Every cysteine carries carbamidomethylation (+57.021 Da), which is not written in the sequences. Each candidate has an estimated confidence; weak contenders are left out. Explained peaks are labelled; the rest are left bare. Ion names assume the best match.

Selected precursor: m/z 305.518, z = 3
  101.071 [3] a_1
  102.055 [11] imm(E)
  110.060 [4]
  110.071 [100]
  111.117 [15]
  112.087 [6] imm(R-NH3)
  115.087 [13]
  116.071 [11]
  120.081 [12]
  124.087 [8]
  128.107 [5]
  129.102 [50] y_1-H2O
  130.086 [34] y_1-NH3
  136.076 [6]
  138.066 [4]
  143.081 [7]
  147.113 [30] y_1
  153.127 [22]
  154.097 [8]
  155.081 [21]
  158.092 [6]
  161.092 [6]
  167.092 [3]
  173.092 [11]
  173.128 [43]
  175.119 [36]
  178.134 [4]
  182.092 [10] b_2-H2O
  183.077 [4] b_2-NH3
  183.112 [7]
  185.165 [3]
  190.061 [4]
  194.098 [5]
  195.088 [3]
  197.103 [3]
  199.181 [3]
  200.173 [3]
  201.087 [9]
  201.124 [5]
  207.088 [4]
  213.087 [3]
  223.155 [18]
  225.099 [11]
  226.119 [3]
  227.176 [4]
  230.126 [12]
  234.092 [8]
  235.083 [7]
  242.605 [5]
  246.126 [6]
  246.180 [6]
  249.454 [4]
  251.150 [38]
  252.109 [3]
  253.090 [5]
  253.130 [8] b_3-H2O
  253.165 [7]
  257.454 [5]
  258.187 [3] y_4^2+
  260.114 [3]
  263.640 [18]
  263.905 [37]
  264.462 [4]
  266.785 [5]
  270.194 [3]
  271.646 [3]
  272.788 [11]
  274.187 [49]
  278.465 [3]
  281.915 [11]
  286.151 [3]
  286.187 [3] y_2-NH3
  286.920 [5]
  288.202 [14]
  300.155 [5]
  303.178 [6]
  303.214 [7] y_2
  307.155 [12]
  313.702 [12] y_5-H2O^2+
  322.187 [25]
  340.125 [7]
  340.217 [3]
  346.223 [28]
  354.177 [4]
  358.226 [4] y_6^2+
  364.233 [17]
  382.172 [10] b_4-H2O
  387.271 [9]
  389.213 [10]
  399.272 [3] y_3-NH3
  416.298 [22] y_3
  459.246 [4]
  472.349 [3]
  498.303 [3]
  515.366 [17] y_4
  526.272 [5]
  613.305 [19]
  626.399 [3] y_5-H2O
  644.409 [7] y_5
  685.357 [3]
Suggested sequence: QAAEVLRK, 99%
Modified residues: none
Bonds covered: 6 of 7
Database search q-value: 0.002

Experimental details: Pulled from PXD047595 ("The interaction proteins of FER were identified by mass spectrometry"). Sample organism: Arabidopsis thaliana. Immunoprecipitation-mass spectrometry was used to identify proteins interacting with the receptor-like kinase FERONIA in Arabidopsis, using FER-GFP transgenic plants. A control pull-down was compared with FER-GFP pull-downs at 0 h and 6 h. Digested with trypsin. The instrument in this experiment was Q Exactive Plus; ions were fragmented by HCD.